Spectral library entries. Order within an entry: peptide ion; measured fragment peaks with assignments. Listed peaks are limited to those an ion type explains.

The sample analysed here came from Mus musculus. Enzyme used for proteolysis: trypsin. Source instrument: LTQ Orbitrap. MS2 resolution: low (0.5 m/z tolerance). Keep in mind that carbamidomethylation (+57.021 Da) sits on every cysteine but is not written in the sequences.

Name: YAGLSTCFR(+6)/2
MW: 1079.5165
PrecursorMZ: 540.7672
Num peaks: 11
235.12 16 b2+
292.14 16 b3+
405.17 14 b4+
488.17 11 y3+
492.22 4 b5+
531.75 60 prec-H2O++
589.22 20 y4+
676.14 100 y5+
789.33 8 y6+
846.36 70 y7+
917.38 5 y8+
Confidence in the match: 99%

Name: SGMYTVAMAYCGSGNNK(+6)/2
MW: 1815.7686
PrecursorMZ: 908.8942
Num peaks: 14
438.22 26 y4+
564.32 24 y6-H2O+
582.23 95 y6+
692.22 55 b7-H2O+
742.18 82 y7+
823.20 23 b8-H2O+
865.52 100 y16++
976.31 81 y9+
1057.37 24 b10-H2O+
1075.36 39 b10+
1107.30 97 y10+
1178.50 80 y11+
1378.55 21 y13+
1379.41 35 b13+
Confidence in the match: 99%

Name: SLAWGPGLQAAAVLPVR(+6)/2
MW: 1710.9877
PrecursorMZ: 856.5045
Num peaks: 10
377.30 42 y3+
490.39 55 y4+
627.83 65 y13++
721.35 54 y14++
731.72 31 y7+
764.35 15 b8-H2O+
782.48 24 b8+
813.26 100 y16++
930.43 29 y9+
1222.78 31 b13+
Confidence in the match: 99%

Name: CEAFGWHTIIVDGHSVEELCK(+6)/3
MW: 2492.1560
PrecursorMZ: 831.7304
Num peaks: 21
360.94 24 b3+
532.90 19 y9++
599.48 16 b10-H2O++
639.94 22 y11++
658.07 16 b11++
783.35 12 y6+
803.67 19 y14++ or b14-H2O++
812.33 13 b14++
870.33 18 y7+ or b7-H2O+
871.84 41 y15++
964.95 23 y16++
993.64 100 y17++
1034.38 11 b18++
1064.50 31 y9+
1066.96 37 y18++
1082.29 33 b19-H2O++
1091.16 14 b19++
1102.47 96 b9+ or y19++
1179.45 15 y10+
1278.51 12 y11+
1314.77 19 b11+
Confidence in the match: 99%

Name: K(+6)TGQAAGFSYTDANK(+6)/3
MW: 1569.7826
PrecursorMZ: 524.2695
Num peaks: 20
359.22 26 y6++
375.24 15 b8-H2O++
384.26 21 b8++
402.76 42 y7++
427.70 27 b9++
509.16 48 b10++
554.11 100 y5+
555.20 14 y5+ isotope
559.80 16 b11++
563.27 45 b6+
617.31 12 b12++
620.17 16 b7+
700.85 12 b14-H2O++
709.97 54 b14++ or y14-H2O++
717.21 73 y6+
718.27 15 y6+ isotope
767.36 52 b8+
804.19 60 y7+
854.31 15 b9+
990.36 16 y9-H2O+
Confidence in the match: 99%